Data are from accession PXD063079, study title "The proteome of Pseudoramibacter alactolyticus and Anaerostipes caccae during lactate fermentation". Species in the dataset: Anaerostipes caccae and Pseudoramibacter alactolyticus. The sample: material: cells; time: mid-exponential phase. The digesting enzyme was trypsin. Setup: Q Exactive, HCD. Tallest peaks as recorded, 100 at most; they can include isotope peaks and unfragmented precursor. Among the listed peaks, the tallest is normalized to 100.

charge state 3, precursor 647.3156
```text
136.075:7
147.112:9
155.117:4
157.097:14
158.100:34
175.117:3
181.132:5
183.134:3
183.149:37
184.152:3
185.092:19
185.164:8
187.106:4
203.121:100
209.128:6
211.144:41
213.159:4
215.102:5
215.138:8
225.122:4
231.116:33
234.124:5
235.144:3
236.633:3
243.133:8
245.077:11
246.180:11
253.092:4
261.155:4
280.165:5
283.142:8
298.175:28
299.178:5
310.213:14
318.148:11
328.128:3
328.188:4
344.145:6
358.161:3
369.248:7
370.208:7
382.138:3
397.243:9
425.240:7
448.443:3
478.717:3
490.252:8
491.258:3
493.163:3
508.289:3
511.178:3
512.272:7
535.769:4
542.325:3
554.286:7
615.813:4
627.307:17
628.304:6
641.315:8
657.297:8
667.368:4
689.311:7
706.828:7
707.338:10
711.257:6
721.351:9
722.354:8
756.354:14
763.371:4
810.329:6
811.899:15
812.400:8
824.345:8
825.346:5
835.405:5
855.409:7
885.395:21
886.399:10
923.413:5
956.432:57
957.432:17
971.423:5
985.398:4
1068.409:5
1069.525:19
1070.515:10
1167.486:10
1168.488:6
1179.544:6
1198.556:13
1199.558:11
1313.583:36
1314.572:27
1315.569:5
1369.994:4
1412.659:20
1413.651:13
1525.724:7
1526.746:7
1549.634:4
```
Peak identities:
ion	m/z
y1 +K	147.112
y2 +V	246.180
y4 +DE	490.252
y5 +H	627.307
y6 +E	756.354
y7 +E	885.395
y8 +A	956.432
y8²⁺	478.717
y9 +I	1069.525
y10 +E	1198.556
y11 +D	1313.583
y11²⁺	657.297
y12 +V	1412.659
y12²⁺	706.828
y13 +L	1525.724
y13²⁺	763.371
y14²⁺ +P	811.899
y15²⁺ +S	855.409
b2 +MV	231.116
b3 +S	318.148
a2	203.121
p-H2O³⁺	641.315
internal SP-CO	157.097
internal PL-CO	183.149
internal SP	185.092
internal LV-CO	185.164
internal VS	187.106
internal PL	211.144
internal LV	213.159
internal VD	215.102
internal EI-CO	215.138
internal EI-H2O	225.122
internal EI	243.133
internal DE	245.077
internal HD	253.092
internal SPL-H2O	280.165
internal SPL	298.175
internal PLV	310.213
internal LVD	328.188
internal VDE	344.145
internal DEI	358.161
internal EHD	382.138
internal VSPL	397.243
internal PLVD	425.240
internal EEHD	511.178
internal PLVDEI	667.368
internal PL-CO+i	184.152
internal SPL+i	299.178
y4+i	491.258
y5+i	628.304
y14²⁺+i	812.400
y7+i	886.399
y8+i	957.432
y10+i	1199.558
y12+i	1413.651
First choice: MVSPLVDEIAEEHDEVK [0.99]
Calculated monoisotopic mass: 1938.9245 Da; Precursor error: +0.3 ppm; Explained intensity: 72%; Bond coverage: 14 of 16; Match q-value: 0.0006; Protein match: Thioredoxin (trxA, E6MII7); Species: Pseudoramibacter alactolyticus; Precursor neutral mass: 1938.925 Da; Order not fixed by the main ion series: M1-V2, D14-E15